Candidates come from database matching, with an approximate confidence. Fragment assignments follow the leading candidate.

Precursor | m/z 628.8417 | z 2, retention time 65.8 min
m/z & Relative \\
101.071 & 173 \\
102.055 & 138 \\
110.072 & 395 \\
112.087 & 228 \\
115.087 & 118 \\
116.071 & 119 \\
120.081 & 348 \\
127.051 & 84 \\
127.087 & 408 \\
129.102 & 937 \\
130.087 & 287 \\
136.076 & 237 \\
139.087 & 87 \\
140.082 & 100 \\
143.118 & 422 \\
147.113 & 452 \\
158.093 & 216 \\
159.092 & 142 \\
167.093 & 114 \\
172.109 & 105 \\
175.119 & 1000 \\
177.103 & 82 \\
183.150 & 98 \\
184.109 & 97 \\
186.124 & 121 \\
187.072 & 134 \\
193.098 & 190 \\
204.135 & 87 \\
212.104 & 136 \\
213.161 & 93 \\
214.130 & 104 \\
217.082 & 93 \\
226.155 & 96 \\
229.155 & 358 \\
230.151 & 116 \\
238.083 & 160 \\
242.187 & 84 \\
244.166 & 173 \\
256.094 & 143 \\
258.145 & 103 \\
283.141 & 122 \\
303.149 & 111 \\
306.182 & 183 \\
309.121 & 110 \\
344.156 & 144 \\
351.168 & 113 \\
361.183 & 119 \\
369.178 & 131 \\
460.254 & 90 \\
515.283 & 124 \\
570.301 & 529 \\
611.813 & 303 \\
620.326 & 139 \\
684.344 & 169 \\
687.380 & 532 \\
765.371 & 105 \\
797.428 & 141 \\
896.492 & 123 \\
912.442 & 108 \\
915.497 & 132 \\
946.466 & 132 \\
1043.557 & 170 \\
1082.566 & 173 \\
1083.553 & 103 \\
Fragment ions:
175.119  y1 +R
361.183  y3 +GE
460.254  y4 +V
687.380  y6 +NI
915.497  y8 +LD
1043.557  y9 +Q
214.130  b1 +(cam)-R
570.301  b4 +QLD
684.344  b5 +N
797.428  b6 +I
896.492  b7 +V
1082.566  b9 +GE
158.093  y1-NH3
344.156  y3-NH3
620.326  parent-NH3^2
101.071  imm. Q
102.055  imm. E
112.087  imm. R-NH3
Shortlist:
1) (cam)-RQLDNIVGER, 0.80
Measured neutral mass: 1255.669 Da

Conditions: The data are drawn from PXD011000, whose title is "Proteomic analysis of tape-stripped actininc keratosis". Taxon: Homo sapiens. Recorded for this sample: material: skin stratum corneum (tape strip); clinical group: actinic keratosis lesion. Proteins were cut into peptides with trypsin. The mass spectrometer used was Q Exactive, with HCD as the fragmentation method.